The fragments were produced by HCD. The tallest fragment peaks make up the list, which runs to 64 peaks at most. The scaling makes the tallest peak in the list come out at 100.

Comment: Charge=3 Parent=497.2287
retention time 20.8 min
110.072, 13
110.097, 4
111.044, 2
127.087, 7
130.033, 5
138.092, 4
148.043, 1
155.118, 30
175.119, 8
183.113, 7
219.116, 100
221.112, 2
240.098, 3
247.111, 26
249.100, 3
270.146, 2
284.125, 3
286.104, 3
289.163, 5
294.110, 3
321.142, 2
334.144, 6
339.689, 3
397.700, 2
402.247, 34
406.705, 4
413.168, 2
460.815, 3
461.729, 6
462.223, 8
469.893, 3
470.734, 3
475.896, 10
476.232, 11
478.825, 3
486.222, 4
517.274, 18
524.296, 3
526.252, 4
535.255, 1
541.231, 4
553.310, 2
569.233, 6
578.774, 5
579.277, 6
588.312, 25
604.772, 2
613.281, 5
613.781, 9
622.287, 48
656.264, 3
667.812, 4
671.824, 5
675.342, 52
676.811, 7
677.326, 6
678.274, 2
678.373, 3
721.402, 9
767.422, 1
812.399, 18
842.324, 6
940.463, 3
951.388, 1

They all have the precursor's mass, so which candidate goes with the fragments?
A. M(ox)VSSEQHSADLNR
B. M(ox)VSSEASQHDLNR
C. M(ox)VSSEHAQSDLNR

The answer is A. Matched b and y ions: 17 for A, 12 for B and 12 for C.

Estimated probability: 99%
Assigned peaks: {"110.07": "Imm-H", "175.12": "y1", "183.11": "b2-CH4SO", "219.12": "a2", "247.11": "b2", "270.15": "b3-CH4SO", "289.16": "y2", "334.14": "b3", "397.70": "y7-H2O++", "402.25": "y3", "406.71": "y7++", "461.73": "y8-H2O++", "462.22": "y8-NH3++", "470.73": "y8++", "475.90": "parent-CH4SO+++", "476.23": "parent-CH4SO+++ M+1", "486.22": "b5-CH4SO", "517.27": "y4", "526.25": "y9-H2O++", "535.26": "y9++", "578.77": "y10++", "579.28": "y10++ M+1", "588.31": "y5", "613.28": "y11-H2O++", "613.78": "y11-NH3++", "622.29": "y11++", "671.82": "y12++", "675.34": "y6", "678.27": "b6", "812.40": "y7", "940.46": "y8"}